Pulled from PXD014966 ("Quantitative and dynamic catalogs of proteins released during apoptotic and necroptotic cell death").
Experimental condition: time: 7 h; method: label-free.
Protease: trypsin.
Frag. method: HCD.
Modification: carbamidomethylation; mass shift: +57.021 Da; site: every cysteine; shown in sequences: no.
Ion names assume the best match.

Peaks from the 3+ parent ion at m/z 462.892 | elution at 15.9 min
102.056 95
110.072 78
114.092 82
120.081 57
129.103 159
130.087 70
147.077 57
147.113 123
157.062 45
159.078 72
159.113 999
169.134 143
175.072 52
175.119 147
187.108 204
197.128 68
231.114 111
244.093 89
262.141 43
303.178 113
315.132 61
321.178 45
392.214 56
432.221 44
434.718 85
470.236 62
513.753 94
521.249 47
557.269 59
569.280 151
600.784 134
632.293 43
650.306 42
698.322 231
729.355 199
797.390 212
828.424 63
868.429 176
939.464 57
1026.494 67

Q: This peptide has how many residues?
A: Residues: 13.

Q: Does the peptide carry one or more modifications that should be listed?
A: No modifications to list.

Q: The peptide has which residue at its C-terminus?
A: Arginine, symbol R.

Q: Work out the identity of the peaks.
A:
175.119,y(1) +R
303.178,y(2) +Q
432.221,y(3) +E
569.280,y(4) +H
698.322,y(5) +E
797.390,y(6) +V
868.429,y(7) +A
434.718,y(7)++
939.464,y(8) +A
470.236,y(8)++
1026.494,y(9) +S
513.753,y(9)++
557.269,y(10)++ +S
600.784,y(11)++ +S
187.108,b(2) +SV
159.113,a(2)
147.077,internal-SS-CO
157.062,internal-SS-H2O
159.078,internal-SA
175.072,internal-SS
102.056,imm. E
110.072,imm. H

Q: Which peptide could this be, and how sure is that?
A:
  SVSSSAAVEHEQR	99%

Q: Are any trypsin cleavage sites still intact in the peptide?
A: The peptide contains none.

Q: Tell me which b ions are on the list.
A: b2.